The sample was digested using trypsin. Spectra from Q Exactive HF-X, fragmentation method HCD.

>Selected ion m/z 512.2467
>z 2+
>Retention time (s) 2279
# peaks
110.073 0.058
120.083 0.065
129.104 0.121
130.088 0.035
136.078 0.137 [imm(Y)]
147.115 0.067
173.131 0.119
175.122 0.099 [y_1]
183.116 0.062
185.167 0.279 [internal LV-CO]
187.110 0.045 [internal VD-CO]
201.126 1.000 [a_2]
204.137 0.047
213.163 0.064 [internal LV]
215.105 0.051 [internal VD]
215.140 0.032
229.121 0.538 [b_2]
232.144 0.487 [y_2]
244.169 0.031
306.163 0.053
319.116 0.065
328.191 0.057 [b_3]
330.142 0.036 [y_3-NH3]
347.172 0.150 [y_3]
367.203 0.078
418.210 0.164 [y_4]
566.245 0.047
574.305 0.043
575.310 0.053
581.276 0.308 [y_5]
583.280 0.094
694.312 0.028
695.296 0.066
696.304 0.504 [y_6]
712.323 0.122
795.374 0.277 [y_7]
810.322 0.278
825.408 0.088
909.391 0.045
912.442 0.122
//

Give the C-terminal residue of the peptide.
R, arginine.

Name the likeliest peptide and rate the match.
1. DLVDYAN(deam)GR	99%

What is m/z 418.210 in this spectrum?
The peak at m/z 418.210 comes from y_4, that is, the last 4 residues (ANGR), charge 1+.

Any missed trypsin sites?
Count: 0.

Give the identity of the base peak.
m/z 201.126 is due to a_2, that is, the first 2 residues (DL), charge 1+, minus CO.

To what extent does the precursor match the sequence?
Theoretical m/z = 512.2407, thus error = +11.7 ppm.